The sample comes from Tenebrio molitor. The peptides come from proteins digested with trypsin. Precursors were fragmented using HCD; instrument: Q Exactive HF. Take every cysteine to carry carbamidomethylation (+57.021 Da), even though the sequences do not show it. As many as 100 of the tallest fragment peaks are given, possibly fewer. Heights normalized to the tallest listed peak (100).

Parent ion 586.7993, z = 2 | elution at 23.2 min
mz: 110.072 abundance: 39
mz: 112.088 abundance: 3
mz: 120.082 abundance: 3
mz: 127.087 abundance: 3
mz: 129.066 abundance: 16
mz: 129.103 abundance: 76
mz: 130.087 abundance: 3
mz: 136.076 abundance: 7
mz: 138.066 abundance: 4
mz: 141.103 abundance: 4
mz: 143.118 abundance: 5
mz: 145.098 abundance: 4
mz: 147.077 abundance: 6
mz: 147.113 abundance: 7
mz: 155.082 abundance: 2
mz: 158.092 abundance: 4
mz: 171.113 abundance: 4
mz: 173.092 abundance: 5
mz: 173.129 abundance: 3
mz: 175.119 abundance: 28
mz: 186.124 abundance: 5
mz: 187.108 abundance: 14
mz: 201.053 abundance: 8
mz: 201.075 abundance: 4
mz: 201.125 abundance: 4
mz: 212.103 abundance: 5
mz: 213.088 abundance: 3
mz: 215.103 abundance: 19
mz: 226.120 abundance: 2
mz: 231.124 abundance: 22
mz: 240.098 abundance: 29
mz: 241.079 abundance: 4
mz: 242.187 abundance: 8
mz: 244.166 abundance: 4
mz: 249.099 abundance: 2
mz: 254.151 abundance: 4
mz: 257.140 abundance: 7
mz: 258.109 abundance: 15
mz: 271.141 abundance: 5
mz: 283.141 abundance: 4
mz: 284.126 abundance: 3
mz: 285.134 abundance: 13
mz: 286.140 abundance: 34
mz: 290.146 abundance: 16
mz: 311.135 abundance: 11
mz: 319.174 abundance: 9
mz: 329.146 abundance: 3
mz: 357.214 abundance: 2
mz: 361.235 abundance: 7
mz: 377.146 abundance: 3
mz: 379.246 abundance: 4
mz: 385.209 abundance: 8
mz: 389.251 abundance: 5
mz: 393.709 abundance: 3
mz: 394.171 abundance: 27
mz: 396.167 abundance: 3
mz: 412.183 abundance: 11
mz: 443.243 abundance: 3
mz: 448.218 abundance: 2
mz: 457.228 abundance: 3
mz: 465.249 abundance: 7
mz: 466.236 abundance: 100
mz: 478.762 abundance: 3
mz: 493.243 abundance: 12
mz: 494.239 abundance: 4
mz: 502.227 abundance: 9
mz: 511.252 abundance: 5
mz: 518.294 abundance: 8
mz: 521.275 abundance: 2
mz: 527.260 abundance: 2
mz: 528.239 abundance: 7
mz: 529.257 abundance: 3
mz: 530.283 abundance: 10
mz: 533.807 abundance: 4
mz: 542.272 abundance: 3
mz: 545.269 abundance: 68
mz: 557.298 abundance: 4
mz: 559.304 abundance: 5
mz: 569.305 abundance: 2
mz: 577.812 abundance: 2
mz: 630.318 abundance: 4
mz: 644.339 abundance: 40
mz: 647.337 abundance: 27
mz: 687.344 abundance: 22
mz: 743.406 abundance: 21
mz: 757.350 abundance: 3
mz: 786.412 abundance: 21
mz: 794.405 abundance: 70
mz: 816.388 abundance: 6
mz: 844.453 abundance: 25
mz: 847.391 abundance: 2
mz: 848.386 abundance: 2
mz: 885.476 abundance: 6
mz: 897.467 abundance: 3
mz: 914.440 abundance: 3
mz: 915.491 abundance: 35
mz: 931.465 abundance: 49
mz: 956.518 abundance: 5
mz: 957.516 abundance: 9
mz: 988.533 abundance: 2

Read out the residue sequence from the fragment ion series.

The precursor at m/z 586.7993 with charge 2+ has a neutral mass of 1171.584 Da.

y series, C-terminal end first, starting from the mass of water plus a proton (19.018):
y1 175.119: +156.101 = R
y3 319.174: +144.055 = a mass that would fit G + S
y4 448.218: +129.044 = E
y5 545.269: +97.051 = P
y6 644.339: +99.070 = V
y7 743.406: +99.067 = V
y8 844.453: +101.047 = T
y9 915.491: +71.038 = A
Spacing between the final y ion and MH+: 257.10 = a mass that would fit A + W, or C(+57.02) + P, or E + Q

Reading from the N-terminal end, the b series starts at a proton (1.007):
b2 258.109: +257.102 = a mass that would fit A + W, or C(+57.02) + P, or E + Q
b3 329.146: +71.037 = A

From these steps alone: <257.102>ATVVPE<144.055>R.

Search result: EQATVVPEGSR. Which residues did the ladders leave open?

257.102: EQ, 257.101 by calculation
144.055: GS, 144.053 by calculation
Peptide mass: 1171.583 Da (calculated).

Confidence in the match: confident, 99%
Fragment assignments: 175.119 = y1, 319.174 = y3, 448.218 = y4, 545.269 = y5, 644.339 = y6, 743.406 = y7, 844.453 = y8, 915.491 = y9, 258.109 = b2, 329.146 = b3, 158.092 = y1-NH3, 527.260 = y5-H2O, 528.239 = y5-NH3, 240.098 = b2-H2O, 241.079 = b2-NH3, 311.135 = b3-H2O, 412.183 = b4-H2O, 511.252 = b5-H2O, 284.126 = PEG internal, 112.088 = immonium R-NH3
Likely also present: IKHFEETLR, 2+, precursor 586.83. Ions: 242.187 = b2, 379.246 = b3, 389.251 = y3, 518.294 = y4, 647.337 = y5, 794.405 = y6, 931.465 = y7